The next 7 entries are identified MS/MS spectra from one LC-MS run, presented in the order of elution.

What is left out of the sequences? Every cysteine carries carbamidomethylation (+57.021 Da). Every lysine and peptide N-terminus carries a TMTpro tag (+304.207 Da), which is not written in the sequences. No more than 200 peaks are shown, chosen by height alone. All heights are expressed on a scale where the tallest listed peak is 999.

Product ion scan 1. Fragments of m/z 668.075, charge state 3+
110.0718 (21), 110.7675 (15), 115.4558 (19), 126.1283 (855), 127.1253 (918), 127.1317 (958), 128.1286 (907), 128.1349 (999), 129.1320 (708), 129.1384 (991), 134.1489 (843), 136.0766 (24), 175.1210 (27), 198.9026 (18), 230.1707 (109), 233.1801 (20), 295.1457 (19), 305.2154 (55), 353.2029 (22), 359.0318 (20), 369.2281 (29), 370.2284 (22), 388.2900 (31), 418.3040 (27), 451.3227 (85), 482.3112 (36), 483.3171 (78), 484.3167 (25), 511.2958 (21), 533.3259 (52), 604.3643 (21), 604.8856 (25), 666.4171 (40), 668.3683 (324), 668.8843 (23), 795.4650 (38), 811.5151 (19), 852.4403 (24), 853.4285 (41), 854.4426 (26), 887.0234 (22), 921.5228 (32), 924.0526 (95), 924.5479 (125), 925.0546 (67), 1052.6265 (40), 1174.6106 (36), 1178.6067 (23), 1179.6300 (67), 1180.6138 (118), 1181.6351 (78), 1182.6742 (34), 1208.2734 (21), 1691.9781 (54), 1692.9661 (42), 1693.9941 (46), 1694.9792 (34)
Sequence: LDKIEESQK - firm, 99%
Modifications: only the fixed ones | Molecular formula: C70[13C]21H155N15[15N]6O27 | Backbone bonds with an ion: 6 of 8 | Neutral mass: 2001.203 Da | Order taken from the database: I4-E5, S7-Q8
Interpreted peaks:
* 128.1349 = tag reporter
* 129.1384 = tag reporter
* 127.1317 = tag reporter
* 127.1253 = tag reporter
* 128.1286 = tag reporter
* 126.1283 = tag reporter
* 134.1489 = tag reporter
* 129.1320 = tag reporter
* 451.3227 = y1
* 483.3171 = b3 2+
* 305.2154 = cleaved tag
* 533.3259 = b2
* 666.4171 = y3
* 795.4650 = y4
* 418.3040 = b1

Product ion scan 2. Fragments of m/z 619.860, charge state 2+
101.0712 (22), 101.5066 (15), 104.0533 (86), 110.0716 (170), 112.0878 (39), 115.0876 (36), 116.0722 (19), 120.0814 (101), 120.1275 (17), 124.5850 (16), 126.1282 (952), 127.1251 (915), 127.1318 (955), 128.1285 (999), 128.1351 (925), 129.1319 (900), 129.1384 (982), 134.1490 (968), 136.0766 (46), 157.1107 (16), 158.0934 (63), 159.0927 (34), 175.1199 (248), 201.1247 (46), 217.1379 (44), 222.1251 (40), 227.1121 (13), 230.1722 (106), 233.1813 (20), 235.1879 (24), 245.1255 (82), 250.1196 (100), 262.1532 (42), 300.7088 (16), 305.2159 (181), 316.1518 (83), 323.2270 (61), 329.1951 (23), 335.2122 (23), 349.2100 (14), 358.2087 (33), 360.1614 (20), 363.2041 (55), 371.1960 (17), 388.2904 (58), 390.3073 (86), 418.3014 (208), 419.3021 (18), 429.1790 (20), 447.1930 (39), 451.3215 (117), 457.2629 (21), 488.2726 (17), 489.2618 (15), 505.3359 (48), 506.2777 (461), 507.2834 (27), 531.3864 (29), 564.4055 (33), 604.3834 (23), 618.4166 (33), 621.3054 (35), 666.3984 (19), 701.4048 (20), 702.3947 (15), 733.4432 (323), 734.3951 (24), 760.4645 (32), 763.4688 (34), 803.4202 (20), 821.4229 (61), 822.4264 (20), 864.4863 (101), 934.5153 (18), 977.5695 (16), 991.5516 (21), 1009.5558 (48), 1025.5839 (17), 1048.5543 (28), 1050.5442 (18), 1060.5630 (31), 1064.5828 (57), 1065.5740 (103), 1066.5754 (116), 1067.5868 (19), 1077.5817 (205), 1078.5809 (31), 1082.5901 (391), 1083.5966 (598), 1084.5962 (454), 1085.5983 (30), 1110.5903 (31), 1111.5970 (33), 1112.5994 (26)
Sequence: ISLDMLSR - firm, 99%
Modifications: only the fixed ones | Molecular formula: C47[13C]7H96N12[15N]2O16S | Backbone bonds with an ion: 6 of 7 | Neutral mass: 1237.705 Da | Order taken from the database: L3-D4
Interpreted peaks:
* 128.1285 = tag reporter
* 129.1384 = tag reporter
* 134.1490 = tag reporter
* 127.1318 = tag reporter
* 126.1282 = tag reporter
* 128.1351 = tag reporter
* 127.1251 = tag reporter
* 129.1319 = tag reporter
* 506.2777 = y4
* 733.4432 = b4
* 175.1199 = y1
* 418.3014 = b1
* 305.2159 = cleaved tag
* 864.4863 = b5
* 104.0533 = imm. M
* 390.3073 = a1
* 316.1518 = internal SLD
* 245.1255 = y2-NH3
* 158.0934 = y1-NH3
* 821.4229 = y7
* 505.3359 = b2
* 262.1532 = y2
* 447.1930 = internal SLDM
* 112.0878 = imm. R-NH3
* 358.2087 = y3-NH3
* 507.2834 = y4 M+1
* 734.3951 = y6
* 360.1614 = internal LDM
* 822.4264 = y7 M+1
* 803.4202 = y7-H2O
* 419.3021 = b1 M+1
* 488.2726 = y4-H2O
* 157.1107 = y1-H2O
* 977.5695 = b6

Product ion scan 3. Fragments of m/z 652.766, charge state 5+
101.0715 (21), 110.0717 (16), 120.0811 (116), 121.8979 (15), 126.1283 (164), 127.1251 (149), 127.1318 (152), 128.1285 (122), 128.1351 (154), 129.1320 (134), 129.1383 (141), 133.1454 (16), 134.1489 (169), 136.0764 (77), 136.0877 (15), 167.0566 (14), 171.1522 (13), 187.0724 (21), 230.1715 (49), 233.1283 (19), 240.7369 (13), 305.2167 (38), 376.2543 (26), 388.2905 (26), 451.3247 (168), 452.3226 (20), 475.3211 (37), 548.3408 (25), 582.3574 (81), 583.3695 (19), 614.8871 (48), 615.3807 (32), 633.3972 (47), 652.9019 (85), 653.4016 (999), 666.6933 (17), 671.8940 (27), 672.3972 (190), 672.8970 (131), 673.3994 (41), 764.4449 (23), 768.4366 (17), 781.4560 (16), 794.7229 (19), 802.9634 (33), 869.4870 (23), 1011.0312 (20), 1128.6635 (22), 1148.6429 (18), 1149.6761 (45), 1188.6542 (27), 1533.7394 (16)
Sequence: AVTGYKDPYTGEQISLFQAMK - good, 90%
Modifications: only the fixed ones | Molecular formula: C130[13C]21H238N28[15N]6O42S | Backbone bonds with an ion: 9 of 20 | Neutral mass: 3258.794 Da | Order taken from the database: T3-G4, Y5-K6, P8-I14, S15-F17, Q18-A19
Interpreted peaks:
* 653.4016 = internal GYK
* 672.3972 = b7 2+
* 134.1489 = tag reporter
* 451.3247 = y1
* 126.1283 = tag reporter
* 128.1351 = tag reporter
* 127.1318 = tag reporter
* 127.1251 = tag reporter
* 129.1383 = tag reporter
* 129.1320 = tag reporter
* 672.8970 = b7 2+ M+1
* 128.1285 = tag reporter
* 120.0811 = imm. F
* 582.3574 = y2
* 136.0764 = imm. Y
* 614.8871 = b6 2+
* 633.3972 = b4
* 673.3994 = b7 2+ M+2
* 305.2167 = cleaved tag
* 475.3211 = b2
* 615.3807 = b4-H2O
* 376.2543 = b1
* 548.3408 = internal KD
* 764.4449 = y4-NH3
* 1128.6635 = y7
* 101.0715 = imm. Q
* 187.0724 = internal GE
* 781.4560 = y4
* 133.1454 = tag reporter

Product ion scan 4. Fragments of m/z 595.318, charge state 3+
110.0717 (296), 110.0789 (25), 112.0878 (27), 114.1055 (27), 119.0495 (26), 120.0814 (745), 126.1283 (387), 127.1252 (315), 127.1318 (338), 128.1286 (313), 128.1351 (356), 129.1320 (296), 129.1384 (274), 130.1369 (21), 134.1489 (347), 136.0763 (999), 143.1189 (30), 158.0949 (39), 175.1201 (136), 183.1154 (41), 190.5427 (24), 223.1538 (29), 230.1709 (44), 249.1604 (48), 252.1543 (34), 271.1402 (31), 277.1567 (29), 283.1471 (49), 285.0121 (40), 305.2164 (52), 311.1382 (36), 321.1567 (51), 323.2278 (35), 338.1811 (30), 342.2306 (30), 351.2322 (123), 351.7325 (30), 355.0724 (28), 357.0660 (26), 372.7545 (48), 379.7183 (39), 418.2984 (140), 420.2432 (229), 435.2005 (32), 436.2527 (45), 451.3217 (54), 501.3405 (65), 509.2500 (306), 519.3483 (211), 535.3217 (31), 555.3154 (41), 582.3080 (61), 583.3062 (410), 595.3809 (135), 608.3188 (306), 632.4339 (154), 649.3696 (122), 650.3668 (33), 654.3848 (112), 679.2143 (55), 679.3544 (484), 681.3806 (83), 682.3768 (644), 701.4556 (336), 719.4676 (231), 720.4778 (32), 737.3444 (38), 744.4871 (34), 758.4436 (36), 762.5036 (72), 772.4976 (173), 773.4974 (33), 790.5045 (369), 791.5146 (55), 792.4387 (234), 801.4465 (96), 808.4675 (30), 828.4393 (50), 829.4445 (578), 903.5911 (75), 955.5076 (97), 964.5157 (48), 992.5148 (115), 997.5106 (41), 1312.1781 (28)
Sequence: DYVFYLAVGNYR - firm, 99%
Modifications: only the fixed ones | Molecular formula: C79[13C]7H123N17[15N]2O22 | Backbone bonds with an ion: 10 of 11 | Neutral mass: 1782.932 Da | Order taken from the database: G9-N10
Interpreted peaks:
* 136.0763 = imm. Y
* 120.0814 = imm. F
* 682.3768 = b3
* 829.4445 = b4
* 679.3544 = y6
* 583.3062 = b2
* 126.1283 = tag reporter
* 128.1351 = tag reporter
* 134.1489 = tag reporter
* 127.1318 = tag reporter
* 127.1252 = tag reporter
* 128.1286 = tag reporter
* 608.3188 = y5
* 509.2500 = y4
* 129.1320 = tag reporter
* 129.1384 = tag reporter
* 792.4387 = y7
* 420.2432 = b1
* 175.1201 = y1
* 992.5148 = b5
* 654.3848 = a3
* 955.5076 = y8
* 801.4465 = a4
* 305.2164 = cleaved tag
* 321.1567 = y2-NH3
* 283.1471 = internal FY-CO
* 249.1604 = internal YL-CO
* 964.5157 = a5
* 555.3154 = a2
* 158.0949 = y1-NH3
* 311.1382 = internal FY
* 435.2005 = y3-NH3
* 271.1402 = internal VGN
* 338.1811 = y2
* 277.1567 = internal YL
* 112.0878 = imm. R-NH3
* 130.1369 = tag reporter

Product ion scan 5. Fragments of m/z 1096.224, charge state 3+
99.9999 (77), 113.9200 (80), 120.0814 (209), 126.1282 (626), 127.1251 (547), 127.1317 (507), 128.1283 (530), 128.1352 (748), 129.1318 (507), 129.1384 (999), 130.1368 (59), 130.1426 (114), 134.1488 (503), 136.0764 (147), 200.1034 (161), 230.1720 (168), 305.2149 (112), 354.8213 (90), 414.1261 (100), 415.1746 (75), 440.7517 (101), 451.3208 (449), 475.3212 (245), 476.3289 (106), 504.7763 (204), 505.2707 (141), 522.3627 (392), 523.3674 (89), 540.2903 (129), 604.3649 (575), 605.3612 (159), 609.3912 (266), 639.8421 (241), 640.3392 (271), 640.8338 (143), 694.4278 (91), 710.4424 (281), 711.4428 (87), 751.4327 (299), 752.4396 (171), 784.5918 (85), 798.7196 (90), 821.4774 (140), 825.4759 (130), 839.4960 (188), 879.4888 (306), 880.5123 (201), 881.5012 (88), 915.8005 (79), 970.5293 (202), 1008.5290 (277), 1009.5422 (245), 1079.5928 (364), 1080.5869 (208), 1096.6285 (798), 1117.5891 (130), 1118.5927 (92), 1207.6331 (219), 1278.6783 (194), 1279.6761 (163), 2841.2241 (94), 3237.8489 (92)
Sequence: AVEFQEAQAYADDNSLLFMETSAK - firm, 99%
Modifications: only the fixed ones | Molecular formula: C133[13C]14H226N30[15N]4O48S | Backbone bonds with an ion: 15 of 23 | Neutral mass: 3285.650 Da | Order taken from the database: A1-V2, Y10-L17
Interpreted peaks:
* 129.1384 = tag reporter
* 128.1352 = tag reporter
* 126.1282 = tag reporter
* 604.3649 = b3
* 127.1251 = tag reporter
* 128.1283 = tag reporter
* 127.1317 = tag reporter
* 129.1318 = tag reporter
* 134.1488 = tag reporter
* 451.3208 = y1
* 522.3627 = y2
* 1079.5928 = b7
* 879.4888 = b5
* 751.4327 = b4
* 710.4424 = y4
* 1008.5290 = b6
* 609.3912 = y3
* 475.3212 = b2
* 1207.6331 = b8
* 120.0814 = imm. F
* 1080.5869 = b7 M+1
* 970.5293 = y6
* 1278.6783 = b9
* 839.4960 = y5
* 752.4396 = b4 M+1
* 1279.6761 = b9 M+1
* 200.1034 = internal AQ
* 136.0764 = imm. Y
* 821.4774 = y5-H2O
* 1117.5891 = y7
* 130.1426 = tag reporter
* 305.2149 = cleaved tag
* 476.3289 = b2 M+1
* 1118.5927 = y7 M+1
* 523.3674 = y2 M+1
* 711.4428 = y4 M+1
* 130.1368 = tag reporter

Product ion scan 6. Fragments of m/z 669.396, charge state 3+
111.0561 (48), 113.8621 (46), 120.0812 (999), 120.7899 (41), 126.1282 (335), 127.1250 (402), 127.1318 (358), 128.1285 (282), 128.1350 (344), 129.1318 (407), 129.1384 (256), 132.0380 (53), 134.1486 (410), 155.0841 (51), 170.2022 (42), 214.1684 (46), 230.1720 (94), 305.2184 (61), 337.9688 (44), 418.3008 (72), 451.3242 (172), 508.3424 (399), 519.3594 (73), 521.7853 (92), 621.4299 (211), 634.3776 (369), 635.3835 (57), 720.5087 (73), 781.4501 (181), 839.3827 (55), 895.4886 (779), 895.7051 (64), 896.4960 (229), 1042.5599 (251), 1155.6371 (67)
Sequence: LTDFNFLMVLGK - firm, 99%
Modifications: only the fixed ones | Molecular formula: C82[13C]14H154N16[15N]4O23S | Backbone bonds with an ion: 10 of 11 | Neutral mass: 2005.166 Da | Order taken from the database: T2-D3
Interpreted peaks:
* 120.0812 = imm. F
* 895.4886 = b5
* 134.1486 = tag reporter
* 129.1318 = tag reporter
* 127.1250 = tag reporter
* 508.3424 = y2
* 634.3776 = b3
* 127.1318 = tag reporter
* 128.1350 = tag reporter
* 126.1282 = tag reporter
* 128.1285 = tag reporter
* 129.1384 = tag reporter
* 1042.5599 = b6
* 896.4960 = b5 M+1
* 621.4299 = y3
* 781.4501 = b4
* 451.3242 = y1
* 720.5087 = y4
* 418.3008 = b1
* 1155.6371 = b7
* 305.2184 = cleaved tag
* 635.3835 = b3 M+1

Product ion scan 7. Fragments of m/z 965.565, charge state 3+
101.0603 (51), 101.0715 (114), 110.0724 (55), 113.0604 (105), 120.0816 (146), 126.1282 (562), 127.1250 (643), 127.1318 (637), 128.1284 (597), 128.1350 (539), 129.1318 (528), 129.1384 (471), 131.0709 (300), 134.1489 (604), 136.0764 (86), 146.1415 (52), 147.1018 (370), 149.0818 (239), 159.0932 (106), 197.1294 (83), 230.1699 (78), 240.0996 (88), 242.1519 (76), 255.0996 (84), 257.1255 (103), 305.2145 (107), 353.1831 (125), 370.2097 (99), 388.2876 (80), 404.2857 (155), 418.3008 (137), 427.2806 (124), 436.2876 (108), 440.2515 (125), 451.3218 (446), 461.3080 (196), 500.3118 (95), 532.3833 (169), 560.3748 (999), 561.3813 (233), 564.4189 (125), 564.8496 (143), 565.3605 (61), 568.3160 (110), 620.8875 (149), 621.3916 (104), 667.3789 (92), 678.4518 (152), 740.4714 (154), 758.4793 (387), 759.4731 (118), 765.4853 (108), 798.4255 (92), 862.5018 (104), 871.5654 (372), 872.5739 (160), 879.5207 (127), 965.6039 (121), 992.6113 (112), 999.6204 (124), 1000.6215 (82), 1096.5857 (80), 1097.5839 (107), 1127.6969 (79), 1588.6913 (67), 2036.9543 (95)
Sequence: VGVPTIQQLLEWSFINSNLK - firm, 99%
Modifications: only the fixed ones | Molecular formula: C122[13C]14H218N28[15N]4O36 | Backbone bonds with an ion: 12 of 19 | Neutral mass: 2893.673 Da | Order taken from the database: P4-T5, L9-F14, N18-L19
Interpreted peaks:
* 560.3748 = b3
* 127.1250 = tag reporter
* 127.1318 = tag reporter
* 134.1489 = tag reporter
* 128.1284 = tag reporter
* 126.1282 = tag reporter
* 128.1350 = tag reporter
* 129.1318 = tag reporter
* 129.1384 = tag reporter
* 451.3218 = y1
* 758.4793 = b5
* 871.5654 = b6
* 561.3813 = b3 M+1
* 461.3080 = b2
* 532.3833 = a3
* 872.5739 = b6 M+1
* 404.2857 = b1
* 740.4714 = b5-H2O
* 678.4518 = y3
* 120.0816 = imm. F
* 879.5207 = y5
* 440.2515 = internal PTIQ
* 999.6204 = b7
* 101.0715 = imm. Q
* 992.6113 = y6
* 568.3160 = internal PTIQQ
* 765.4853 = y4
* 305.2145 = cleaved tag
* 159.0932 = imm. W
* 862.5018 = y5-NH3
* 257.1255 = internal QQ
* 370.2097 = internal IQQ
* 197.1294 = internal VP
* 1000.6215 = b7 M+1
* 1127.6969 = b8
* 242.1519 = internal IQ

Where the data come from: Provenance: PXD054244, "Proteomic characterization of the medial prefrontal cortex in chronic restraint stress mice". The sample was obtained from Mus musculus. Conditions of this sample: material: medial prefrontal cortex. Protease for the digest: trypsin. Run on Orbitrap Fusion Lumos.